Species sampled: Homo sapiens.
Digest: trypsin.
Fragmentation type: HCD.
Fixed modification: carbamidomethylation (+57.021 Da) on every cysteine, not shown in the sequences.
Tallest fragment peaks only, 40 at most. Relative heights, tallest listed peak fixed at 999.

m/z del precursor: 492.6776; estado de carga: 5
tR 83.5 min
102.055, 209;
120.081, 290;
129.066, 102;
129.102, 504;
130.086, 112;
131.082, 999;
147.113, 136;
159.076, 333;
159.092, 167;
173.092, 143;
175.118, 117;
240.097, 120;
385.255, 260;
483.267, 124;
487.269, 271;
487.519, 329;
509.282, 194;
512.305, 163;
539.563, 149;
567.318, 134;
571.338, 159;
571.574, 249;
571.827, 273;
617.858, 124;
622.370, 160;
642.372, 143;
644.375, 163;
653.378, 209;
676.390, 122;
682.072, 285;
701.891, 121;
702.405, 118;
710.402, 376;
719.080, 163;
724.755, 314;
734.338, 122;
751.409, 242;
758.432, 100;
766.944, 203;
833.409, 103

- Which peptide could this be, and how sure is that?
  SAEQLRIELNAEKFKNSLLQK
Confidence: firm, 99%

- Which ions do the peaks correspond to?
  102.055 (imm E) | 120.081 (imm F) | 129.102 (y1-H2O) | 130.086 (y1-NH3) | 131.082 (a2) | 147.113 (y1) | 159.076 (b2) | 617.858 (y10^2+) | 644.375 (y16^3+) | 653.378 (y11^2+) | 682.072 (y17^3+) | 701.891 (y12-NH3^2+) | 710.402 (y12^2+) | 724.755 (y18^3+) | 758.432 (y13-NH3^2+) | 766.944 (y13^2+)

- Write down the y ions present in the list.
  y1, y10, y11, y12, y13, y16, y17 and y18.